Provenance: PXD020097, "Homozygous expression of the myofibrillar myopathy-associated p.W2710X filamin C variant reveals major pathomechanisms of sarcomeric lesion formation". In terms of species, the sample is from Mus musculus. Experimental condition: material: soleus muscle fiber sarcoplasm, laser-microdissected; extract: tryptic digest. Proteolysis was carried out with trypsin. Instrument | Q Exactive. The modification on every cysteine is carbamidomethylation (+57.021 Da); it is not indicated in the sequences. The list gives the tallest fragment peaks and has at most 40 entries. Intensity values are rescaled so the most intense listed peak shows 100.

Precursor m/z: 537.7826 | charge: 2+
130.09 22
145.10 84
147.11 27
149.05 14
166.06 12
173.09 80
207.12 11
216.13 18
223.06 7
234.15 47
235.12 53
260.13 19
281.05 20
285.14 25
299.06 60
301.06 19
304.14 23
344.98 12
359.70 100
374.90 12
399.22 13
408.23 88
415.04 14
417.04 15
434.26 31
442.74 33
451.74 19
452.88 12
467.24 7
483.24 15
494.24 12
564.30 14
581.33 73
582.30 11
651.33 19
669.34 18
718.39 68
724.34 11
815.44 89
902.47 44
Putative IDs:
1. TASPHFTVSK, probability 0.99
Share of listed intensity explained: 79%
Cleavages seen: 7 of 9
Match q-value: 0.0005
Protein match: Titin (Ttn, A2ASS6)
Species: Mus musculus
Measured neutral mass: 1073.551 Da
Residues whose order the peaks leave open: T1-A2, T7-V8
Matched peaks: y1-17 (130.09), a2 (145.10), y1 (147.11), b2 (173.09), int PH-28 (207.12), y2-18 (216.13), y2 (234.15), int PH (235.12), b3 (260.13), int HF (285.14), y6^2 (359.70), y7-18^2 (399.22), y7^2 (408.23), y4 (434.26), y8-18^2 (442.74), y8^2 (451.74), int PHFT (483.24), b5 (494.24), y5 (581.33), int PHFTVS (669.34), y6 (718.39), b7-18 (724.34), y7 (815.44), y8 (902.47)